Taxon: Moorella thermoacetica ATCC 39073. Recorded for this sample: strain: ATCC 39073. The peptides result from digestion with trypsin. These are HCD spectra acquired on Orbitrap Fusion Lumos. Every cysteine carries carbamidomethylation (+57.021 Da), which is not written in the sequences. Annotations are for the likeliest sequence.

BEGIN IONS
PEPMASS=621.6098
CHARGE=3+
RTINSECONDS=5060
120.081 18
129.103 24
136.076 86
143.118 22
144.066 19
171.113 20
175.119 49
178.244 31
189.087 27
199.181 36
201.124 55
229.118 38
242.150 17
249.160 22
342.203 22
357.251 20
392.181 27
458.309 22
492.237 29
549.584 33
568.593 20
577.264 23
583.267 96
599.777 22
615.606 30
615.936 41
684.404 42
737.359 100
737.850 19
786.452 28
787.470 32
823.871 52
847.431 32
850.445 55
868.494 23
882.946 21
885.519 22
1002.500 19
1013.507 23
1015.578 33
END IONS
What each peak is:
- y1 +R, 175.119
- y4 +AVL, 458.309
- y6 +PE, 684.404
- y8 +PS, 868.494
- y10^2 +YE[Cation:Ca], 599.777
- y12^2 +YI, 737.850
- y14^2 +GD, 823.871
- y14^3, 549.584
- y15^3 +T, 583.267
- a2, 189.087
- precursor-18^3, 615.606
- precursor-17^3, 615.936
- internal-DYI, 392.181
- imm(Y), 136.076
Candidate: DTGDYIYEPSPEAVLR + a calcium ion in place of two protons (+37.947 Da) (site open)
Chance of being right: 0.40
Precursor neutral mass: 1861.808 Da